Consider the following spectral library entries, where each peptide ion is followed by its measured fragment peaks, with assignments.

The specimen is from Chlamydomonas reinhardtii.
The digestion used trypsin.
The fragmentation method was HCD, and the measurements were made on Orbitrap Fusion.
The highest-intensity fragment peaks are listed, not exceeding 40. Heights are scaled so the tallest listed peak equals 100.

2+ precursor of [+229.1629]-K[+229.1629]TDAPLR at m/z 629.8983
155.126[2]
158.136[3]
173.475[2]
175.119[20] <y1>
230.170[6] <whole tag>
368.229[2] <y3-NH3>
385.256[5] <y3>
402.255[12]
402.762[3]
437.773[3] <b4++>
438.280[2] <y4-H2O>
439.265[3] <y4-NH3>
456.294[93] <y4>
486.303[2] <b5++>
542.841[6] <b6++>
551.338[3]
551.846[6]
571.322[2] <y5>
587.432[5] <b1>
599.884[10]
607.887[7]
608.660[2]
620.890[8] <precursor-H2O++>
621.387[35] <precursor-NH3++>
672.367[3] <y6>
705.503[2]
731.528[3]
802.504[8]
803.505[100] <b3>
874.542[7] <b4>
971.594[3] <b5>
1029.623[5]
1056.685[6] <a6>
1057.671[4]
1083.646[4]
1084.669[14] <b6>
1086.642[5]
1100.644[2]
1101.664[47]
1104.672[39]
Confidence: high

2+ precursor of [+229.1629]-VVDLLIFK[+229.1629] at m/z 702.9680
162.458[8]
173.462[15]
173.480[43]
198.076[11]
230.171[74] <whole tag>
301.244[32] <a1>
329.238[53] <b1>
376.277[46] <y1>
426.266[8]
428.307[24] <b2>
440.279[12]
442.319[10]
489.360[9]
510.238[8]
523.344[63] <y2>
543.334[90] <b3>
636.426[41] <y3>
656.421[50] <b4>
693.961[11] <precursor-H2O++>
694.453[9] <precursor-NH3++>
749.515[30] <y4>
769.503[59] <b5>
822.459[9]
862.594[57] <y5>
882.585[52] <b6>
897.576[11]
963.578[10]
974.508[9]
977.621[54] <y6>
1029.649[29] <b7>
1047.668[10]
1075.677[16]
1076.694[70] <y7>
1175.764[22]
1199.062[10]
1232.768[11]
1246.798[13]
1247.798[100]
1250.809[85]
1380.603[9]
Confidence: high

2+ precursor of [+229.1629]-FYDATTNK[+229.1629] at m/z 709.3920
173.150[9]
230.170[100] <whole tag>
273.213[14]
301.208[23]
376.276[70] <y1>
377.238[16] <b1>
402.255[12]
430.250[41]
491.303[50]
549.326[11]
577.320[25]
591.369[9] <y3>
606.332[16]
655.330[41] <b3>
677.369[26]
687.383[12]
692.415[10] <y4>
699.874[12]
700.381[17] <precursor-H2O++>
712.388[9]
740.384[26]
763.453[33] <y5>
811.417[14]
827.417[8] <b5>
840.434[23]
878.479[14] <y6>
926.449[45]
987.500[23]
1041.487[50]
1059.485[13]
1060.505[12]
1116.544[17]
1187.580[15]
1188.595[19]
1241.602[7]
1244.617[9]
1245.616[11]
1259.618[62]
1261.633[86]
1262.643[96]
Confidence: high